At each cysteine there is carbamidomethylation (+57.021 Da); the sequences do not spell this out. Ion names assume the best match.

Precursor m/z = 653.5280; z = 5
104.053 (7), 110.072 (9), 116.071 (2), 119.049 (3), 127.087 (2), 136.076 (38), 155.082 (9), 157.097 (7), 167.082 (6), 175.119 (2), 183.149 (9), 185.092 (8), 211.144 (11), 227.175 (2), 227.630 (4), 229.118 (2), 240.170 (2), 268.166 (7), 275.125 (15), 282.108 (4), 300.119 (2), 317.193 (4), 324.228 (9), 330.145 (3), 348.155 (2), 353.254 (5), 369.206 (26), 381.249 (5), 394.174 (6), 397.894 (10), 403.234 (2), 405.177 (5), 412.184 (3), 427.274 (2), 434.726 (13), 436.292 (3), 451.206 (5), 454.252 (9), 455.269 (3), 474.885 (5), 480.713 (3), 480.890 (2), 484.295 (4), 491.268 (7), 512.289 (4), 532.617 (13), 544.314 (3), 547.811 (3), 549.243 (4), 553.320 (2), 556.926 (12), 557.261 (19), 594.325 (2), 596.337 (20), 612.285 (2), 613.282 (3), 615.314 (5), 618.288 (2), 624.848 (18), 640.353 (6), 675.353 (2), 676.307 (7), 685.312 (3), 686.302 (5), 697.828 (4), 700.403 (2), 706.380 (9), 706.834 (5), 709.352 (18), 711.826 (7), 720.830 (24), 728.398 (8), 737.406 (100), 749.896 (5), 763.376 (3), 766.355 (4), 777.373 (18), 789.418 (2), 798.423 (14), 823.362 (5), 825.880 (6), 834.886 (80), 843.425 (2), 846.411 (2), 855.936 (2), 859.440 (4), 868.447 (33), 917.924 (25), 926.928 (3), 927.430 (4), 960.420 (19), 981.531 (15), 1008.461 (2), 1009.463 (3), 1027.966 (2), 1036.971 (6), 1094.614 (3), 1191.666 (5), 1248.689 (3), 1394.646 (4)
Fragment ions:
y1	175.12
y3	317.19
y4	454.25
y4++	227.63
y5	553.32
y6	640.35
y7	737.41
y7++	369.21
y8	868.45
y8++	434.73
y9	981.53
y9++	491.27
y10	1094.61
y10++	547.81
y11	1191.67
y11++	596.34
y11+++	397.89
y12	1248.69
y12++	624.85
y13++	706.38
y14++	749.90
y15++	798.42
y15+++	532.62
y16++	855.94
b2	275.13
b3	412.18
b4	549.24
b5	686.30
b6	823.36
b7	960.42
b7++	480.71
b10++	613.28
b12++	685.31
b13++	720.83
b13+++	480.89
b14++	777.37
b15++	834.89
b15+++	556.93
b17++	926.93
b17+++	618.29
b18++	1008.46
b19++	1036.97
y15-H2O++	789.42
b3-H2O	394.17
b12-H2O++	676.31
b13-H2O++	711.83
b15-H2O++	825.88
b17-H2O++	917.92
b19-H2O++	1027.97
int. GP-CO	127.09
int. GP	155.08
int. PS-CO	157.10
int. PS-H2O	167.08
int. PL-CO	183.15
int. PS	185.09
int. PL	211.14
int. LL	227.18
int. LD	229.12
int. GPL	268.17
int. DPS-H2O	282.11
int. DPS	300.12
int. PLL	324.23
int. PSY-H2O	330.15
int. PSY	348.16
int. GPLL	381.25
int. PSYG	405.18
int. PLLM	455.27
int. PSYGPL	615.31
imm(M)	104.05
imm(H)	110.07
imm(Y)	136.08
b15+++ iso1	557.26
b17++ iso1	927.43
Possible peptides:
1. HHHHHHHPPAGSALDPSYGPLLMPSVHAAR (99%)
Mods: none
Formula: C145H211N49O37S
Mass error: +5.5 ppm
Matched intensity: 88%
Protein's organism: Homo sapiens

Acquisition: The sample material stems from Homo sapiens. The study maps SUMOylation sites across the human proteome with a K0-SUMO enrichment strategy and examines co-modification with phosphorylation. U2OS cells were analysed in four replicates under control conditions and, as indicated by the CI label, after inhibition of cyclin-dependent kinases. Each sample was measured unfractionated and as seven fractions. The sample: strain: U2OS; material: cells; extract: SUMO-modified peptides enriched; method: Q Exactive HF, fractionated; fraction: fraction 6. For digestion, trypsin was used. Fragmentation was done with HCD.